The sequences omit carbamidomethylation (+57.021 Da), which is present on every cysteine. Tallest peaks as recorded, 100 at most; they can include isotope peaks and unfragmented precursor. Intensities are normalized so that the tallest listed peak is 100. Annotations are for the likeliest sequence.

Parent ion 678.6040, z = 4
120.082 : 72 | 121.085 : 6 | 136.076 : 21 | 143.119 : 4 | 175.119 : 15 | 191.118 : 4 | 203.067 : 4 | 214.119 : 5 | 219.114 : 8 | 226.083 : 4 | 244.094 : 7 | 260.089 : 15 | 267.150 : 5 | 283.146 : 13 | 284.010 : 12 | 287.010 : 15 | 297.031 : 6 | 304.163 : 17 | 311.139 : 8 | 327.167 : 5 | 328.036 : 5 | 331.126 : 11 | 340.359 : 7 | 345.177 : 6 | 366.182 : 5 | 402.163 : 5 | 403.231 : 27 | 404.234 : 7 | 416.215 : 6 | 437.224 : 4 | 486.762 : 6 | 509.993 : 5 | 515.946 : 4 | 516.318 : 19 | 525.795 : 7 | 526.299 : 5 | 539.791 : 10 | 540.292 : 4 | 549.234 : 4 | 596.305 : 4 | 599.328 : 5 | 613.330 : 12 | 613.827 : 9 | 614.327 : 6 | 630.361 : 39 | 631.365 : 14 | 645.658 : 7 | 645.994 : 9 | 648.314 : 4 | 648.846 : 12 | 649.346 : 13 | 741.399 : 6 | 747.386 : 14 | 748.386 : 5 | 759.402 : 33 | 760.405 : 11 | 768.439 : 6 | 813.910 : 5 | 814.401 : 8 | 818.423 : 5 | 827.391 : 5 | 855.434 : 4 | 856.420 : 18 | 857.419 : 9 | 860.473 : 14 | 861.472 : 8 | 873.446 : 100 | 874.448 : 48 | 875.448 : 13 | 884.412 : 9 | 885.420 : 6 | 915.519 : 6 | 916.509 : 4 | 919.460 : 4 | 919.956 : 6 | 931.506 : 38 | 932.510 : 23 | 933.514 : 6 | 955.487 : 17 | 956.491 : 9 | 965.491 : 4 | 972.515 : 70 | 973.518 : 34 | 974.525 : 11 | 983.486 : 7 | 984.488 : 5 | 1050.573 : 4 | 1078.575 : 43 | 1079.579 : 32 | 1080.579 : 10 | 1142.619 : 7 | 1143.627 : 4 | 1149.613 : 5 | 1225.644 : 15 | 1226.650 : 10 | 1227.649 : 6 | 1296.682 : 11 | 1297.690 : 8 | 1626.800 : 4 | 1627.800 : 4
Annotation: {"120.082": "F immonium", "121.085": "F immonium iso1", "136.076": "Y immonium", "175.119": "y1", "191.118": "internal AF-CO", "203.067": "internal SD", "214.119": "internal VN", "219.114": "internal AF", "226.083": "internal NE-H2O", "244.094": "internal NE", "260.089": "internal SDG", "283.146": "a2", "304.163": "y2", "311.139": "b2", "331.126": "internal ASDG", "366.182": "internal AFF", "403.231": "y3", "404.234": "y3 iso1", "437.224": "y7++", "486.762": "y8++", "516.318": "y4", "539.791": "b9++", "540.292": "b9++ iso1", "613.330": "b10++", "613.827": "b10++ iso1", "614.327": "b10++ iso2", "630.361": "y5", "631.365": "y5 iso1", "648.314": "b5", "648.846": "b11++", "649.346": "b11++ iso1", "747.386": "b6", "748.386": "b6 iso1", "759.402": "y6", "760.405": "y6 iso1", "813.910": "b15++", "855.434": "y7-H2O", "856.420": "y7-NH3", "857.419": "y7-NH3 iso1", "860.473": "b7", "861.472": "b7 iso1", "873.446": "y7", "874.448": "y7 iso1", "875.448": "y7 iso2", "931.506": "b8", "932.510": "b8 iso1", "933.514": "b8 iso2", "955.487": "y8-NH3", "956.491": "y8-NH3 iso1", "972.515": "y8", "973.518": "y8 iso1", "974.525": "y8 iso2", "1078.575": "b9", "1079.579": "b9 iso1", "1080.579": "b9 iso2", "1142.619": "y10", "1143.627": "y10 iso1", "1225.644": "b10", "1226.650": "b10 iso1", "1227.649": "b10 iso2", "1296.682": "b11", "1297.690": "b11 iso1", "1626.800": "b15", "1627.800": "b15 iso1"}
Candidate: YFISHVLAFFAASDGIVNENLVER (confidence 0.99)
Modifications: none
Formula: C126H187N31O36
Calculated monoisotopic mass: 2710.3755 Da
Explained intensity: 83%
Backbone bonds with an ion: 18 of 23
From protein: Ribonucleoside-diphosphate reductase subunit M2 (RRM2, P31350)
Protein positions: 125-148
Species: Homo sapiens
Neutral mass: 2710.387 Da
Order taken from the database: Y1-F2, I3-H5, A12-D14

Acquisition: Sampled organism(s): Homo sapiens. The protease here was trypsin. Fragmentation = HCD.